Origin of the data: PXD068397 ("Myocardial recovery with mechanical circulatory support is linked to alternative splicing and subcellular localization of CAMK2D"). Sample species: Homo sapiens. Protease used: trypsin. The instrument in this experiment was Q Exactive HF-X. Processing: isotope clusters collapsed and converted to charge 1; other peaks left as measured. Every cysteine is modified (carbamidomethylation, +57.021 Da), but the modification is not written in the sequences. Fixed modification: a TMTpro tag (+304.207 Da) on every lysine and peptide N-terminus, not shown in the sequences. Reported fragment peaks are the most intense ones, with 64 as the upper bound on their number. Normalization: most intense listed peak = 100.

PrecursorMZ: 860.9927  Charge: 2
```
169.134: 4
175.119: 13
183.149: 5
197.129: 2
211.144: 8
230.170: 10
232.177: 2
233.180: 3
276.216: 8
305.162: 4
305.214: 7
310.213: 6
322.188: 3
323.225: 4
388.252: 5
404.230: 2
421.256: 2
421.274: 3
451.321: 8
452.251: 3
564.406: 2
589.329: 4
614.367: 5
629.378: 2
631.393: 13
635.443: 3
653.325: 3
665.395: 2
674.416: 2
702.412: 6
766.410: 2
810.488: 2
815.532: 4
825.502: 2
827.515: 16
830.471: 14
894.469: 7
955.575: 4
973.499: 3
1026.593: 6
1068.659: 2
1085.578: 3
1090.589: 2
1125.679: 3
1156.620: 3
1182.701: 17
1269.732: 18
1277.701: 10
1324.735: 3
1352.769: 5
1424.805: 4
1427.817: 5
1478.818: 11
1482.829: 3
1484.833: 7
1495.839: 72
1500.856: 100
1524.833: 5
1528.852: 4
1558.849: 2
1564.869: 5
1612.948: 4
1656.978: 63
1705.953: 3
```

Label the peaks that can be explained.
175.119 y1 +R, 322.188 y2 +F, 421.256 y3 +V, 631.393 y5 +PI, 827.515 y7 +PV, 955.575 y8 +Q, 1068.659 y9 +L, 1125.679 y10 +G, 1182.701 y11 +G, 1269.732 y12 +S, 452.251 b1 +M[Oxidation], 653.325 b4 +SGG, 766.410 b5 +L, 894.469 b6 +Q, 1090.589 b8 +PV, 305.162 y2-NH3, 404.230 y3-NH3, 614.367 y5-NH3, 810.488 y7-NH3, 589.329 b4-CH4SO, 702.412 b5-CH4SO, 830.471 b6-CH4SO, 1026.593 b8-CH4SO, 1528.852 b12-H2O, 310.213 int VPI, 305.214 cleaved tag

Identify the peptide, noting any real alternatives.
M[Oxidation]SGGLQPVPIVFR
Estimated confidence: secure, 99%

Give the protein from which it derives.
Pyruvate dehydrogenase E1 component subunit beta, mitochondrial (PDHB, P11177), residues 133 to 145.

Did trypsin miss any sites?
No, none.

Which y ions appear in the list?
y1, y2, y3, y5, y7, y8, y9, y10, y11 and y12.